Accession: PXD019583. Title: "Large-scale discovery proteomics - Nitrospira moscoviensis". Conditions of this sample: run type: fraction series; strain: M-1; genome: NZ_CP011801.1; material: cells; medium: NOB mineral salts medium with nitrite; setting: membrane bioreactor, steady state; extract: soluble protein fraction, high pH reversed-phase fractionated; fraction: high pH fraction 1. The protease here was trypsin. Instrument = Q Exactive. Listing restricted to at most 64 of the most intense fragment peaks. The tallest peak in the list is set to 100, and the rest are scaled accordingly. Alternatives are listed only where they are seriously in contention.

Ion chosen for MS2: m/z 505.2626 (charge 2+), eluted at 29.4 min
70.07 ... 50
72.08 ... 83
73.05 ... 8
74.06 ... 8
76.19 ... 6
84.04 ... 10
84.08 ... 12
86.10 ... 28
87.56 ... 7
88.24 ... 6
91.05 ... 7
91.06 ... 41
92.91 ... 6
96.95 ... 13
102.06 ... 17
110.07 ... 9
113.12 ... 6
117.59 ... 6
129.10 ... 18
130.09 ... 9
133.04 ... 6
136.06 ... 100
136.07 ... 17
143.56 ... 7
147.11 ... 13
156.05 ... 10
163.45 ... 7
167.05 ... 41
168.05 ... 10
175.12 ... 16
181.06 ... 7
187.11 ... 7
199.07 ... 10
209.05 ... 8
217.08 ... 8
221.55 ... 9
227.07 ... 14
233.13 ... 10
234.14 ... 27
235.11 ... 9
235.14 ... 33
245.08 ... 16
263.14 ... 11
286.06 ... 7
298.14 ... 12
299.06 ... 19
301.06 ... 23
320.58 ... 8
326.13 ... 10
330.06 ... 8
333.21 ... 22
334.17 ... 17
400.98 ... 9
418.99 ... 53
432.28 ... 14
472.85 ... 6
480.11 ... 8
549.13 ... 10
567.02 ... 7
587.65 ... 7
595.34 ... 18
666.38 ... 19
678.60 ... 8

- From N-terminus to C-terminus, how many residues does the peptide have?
  9 amino acid residues.

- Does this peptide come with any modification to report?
  None to report.

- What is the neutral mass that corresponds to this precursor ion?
  By the relation M = (m/z − 1.00728) × 2, M is 1008.511 Da.

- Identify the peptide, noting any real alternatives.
  EDVAYVVSK
Confidence in the match: near certain, 99%
Competing matches: none in contention

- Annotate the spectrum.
  147.11 y1 | 234.14 y2 | 333.21 y3 | 432.28 y4 | 595.34 y5 | 666.38 y6 | 245.08 b2 | 129.10 y1-H2O | 130.09 y1-NH3 | 227.07 b2-H2O | 326.13 b3-H2O | 102.06 a1 | 217.08 a2 | 334.17 VAY internal | 72.08 immonium V | 84.04 immonium E-H2O | 84.08 immonium K-NH3 | 136.07 immonium Y

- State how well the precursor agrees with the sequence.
  The computed m/z is 505.2637; the error is therefore -2.1 ppm.

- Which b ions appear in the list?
  b2.